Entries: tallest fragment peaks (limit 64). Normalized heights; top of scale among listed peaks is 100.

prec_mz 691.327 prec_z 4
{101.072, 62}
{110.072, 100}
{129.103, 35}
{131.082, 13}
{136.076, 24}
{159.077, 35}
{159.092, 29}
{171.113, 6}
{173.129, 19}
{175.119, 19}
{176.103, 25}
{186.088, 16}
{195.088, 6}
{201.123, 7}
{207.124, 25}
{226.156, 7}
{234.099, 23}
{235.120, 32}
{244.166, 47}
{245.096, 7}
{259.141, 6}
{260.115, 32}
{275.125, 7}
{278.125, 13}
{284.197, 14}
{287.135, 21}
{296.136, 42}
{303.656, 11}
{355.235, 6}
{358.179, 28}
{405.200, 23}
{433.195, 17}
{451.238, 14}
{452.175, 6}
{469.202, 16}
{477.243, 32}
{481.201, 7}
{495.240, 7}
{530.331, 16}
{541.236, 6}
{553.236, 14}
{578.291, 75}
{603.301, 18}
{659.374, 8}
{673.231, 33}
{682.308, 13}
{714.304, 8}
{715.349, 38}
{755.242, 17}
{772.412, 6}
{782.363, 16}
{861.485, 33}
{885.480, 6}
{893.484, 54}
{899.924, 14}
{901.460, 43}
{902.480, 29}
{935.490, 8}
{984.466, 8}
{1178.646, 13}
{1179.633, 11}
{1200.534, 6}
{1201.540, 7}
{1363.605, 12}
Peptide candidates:
  GTHHGLLANPHSIYSEM[Oxidation]WHTQSSR, 90%
PTMs: oxidation on M17
Chemical formula: C119H176N38O37S
Calculated mass: 2761.2779 Da
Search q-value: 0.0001
Source protein: Iron-sulfur clusters transporter ABCB7, mitochondrial (ABCB7, O75027)
Taxon: Homo sapiens
Precursor neutral mass: 2761.279 Da
Residues the ladder does not order: G1-T2, G5-L6, L7-N9, P10-I13, Y14-W18, Q21-S23
Peak identities:
101.072  imm Q
110.072  imm H
131.082  a2
136.076  imm Y
159.077  b2
159.092  imm W
171.113  GL internal
173.129  SI-CO internal
175.119  y1
186.088  AN internal
195.088  HG internal
201.123  SI internal
207.124  PH-CO internal
235.120  PH internal
275.125  HH internal
278.125  b3-H2O
284.197  GLL internal
296.136  b3
355.235  GLLA internal
358.179  y6^2
405.200  a4
433.195  b4
451.238  b9^2
477.243  y4
578.291  y5
603.301  b6
682.308  y11-CH4SO^2
714.304  y11^2
715.349  y6
901.460  b9
984.466  y8-CH4SO
1363.605  y11-CH4SO
Likely co-fragmented peptide: TGQPM[Oxidation]IHIYLDKETGKPK [z=3] - y2 244.166, b3 287.135, y5 530.331, y6 659.374, y10 1178.646

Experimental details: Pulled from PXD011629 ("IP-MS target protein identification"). Experimental condition: material: SDS-PAGE gel band of immunoprecipitate; treatment: immunoprecipitation with monoclonal antibody; extract: antibody pull-down, in-gel digest. Enzyme used for proteolysis: trypsin. These are HCD spectra.